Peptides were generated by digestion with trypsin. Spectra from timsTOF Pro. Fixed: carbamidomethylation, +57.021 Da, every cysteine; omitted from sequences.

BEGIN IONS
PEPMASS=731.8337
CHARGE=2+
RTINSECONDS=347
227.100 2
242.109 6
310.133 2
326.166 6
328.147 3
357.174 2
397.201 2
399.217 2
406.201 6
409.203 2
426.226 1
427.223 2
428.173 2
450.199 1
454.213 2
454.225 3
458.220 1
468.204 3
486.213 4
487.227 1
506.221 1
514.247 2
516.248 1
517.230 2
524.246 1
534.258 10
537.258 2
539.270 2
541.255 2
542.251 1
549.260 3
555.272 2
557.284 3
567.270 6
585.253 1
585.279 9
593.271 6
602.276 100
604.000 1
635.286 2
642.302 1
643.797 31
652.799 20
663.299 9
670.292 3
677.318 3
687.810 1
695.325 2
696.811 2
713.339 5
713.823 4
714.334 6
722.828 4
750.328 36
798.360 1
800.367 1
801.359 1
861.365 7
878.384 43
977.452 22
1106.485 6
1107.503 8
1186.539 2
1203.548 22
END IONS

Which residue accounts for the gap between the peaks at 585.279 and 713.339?
The two peaks differ by 128.060; this matches glutamine (Q), residue mass 128.059.

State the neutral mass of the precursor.
A neutral mass of 1461.653 Da follows from (m/z − 1.00728) × 2.

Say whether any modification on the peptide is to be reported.
The answer is no.

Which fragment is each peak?
602.276 = y11^2, 878.384 = y8, 750.328 = y7, 643.797 = y12-H2O^2, 977.452 = y9, 1203.548 = y11, 652.799 = y12^2, 534.258 = y5, 663.299 = y6, 585.279 = b6, 861.365 = y8-NH3, 593.271 = y11-H2O^2, 326.166 = internal-PEV, 1106.485 = y10, 567.270 = b6-H2O, 242.109 = b3-H2O, 406.201 = y4, 713.339 = b7, 722.828 = precursor-H2O^2, 486.213 = b5, 454.225 = internal-PEVQ, 670.292 = internal-PEVQSE, 557.284 = a6, 328.147 = internal-TPE, 468.204 = b5-H2O, 517.230 = y5-NH3, 695.325 = b7-H2O, 227.100 = internal-PE, 310.133 = internal-TPE-H2O, 541.255 = internal-PEVQS, 357.174 = b4, 800.367 = b8, 516.248 = y5-H2O, 458.220 = a5, 687.810 = y13-NH3^2

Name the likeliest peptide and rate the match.
1) ASTPEVQSEQSSGR, very high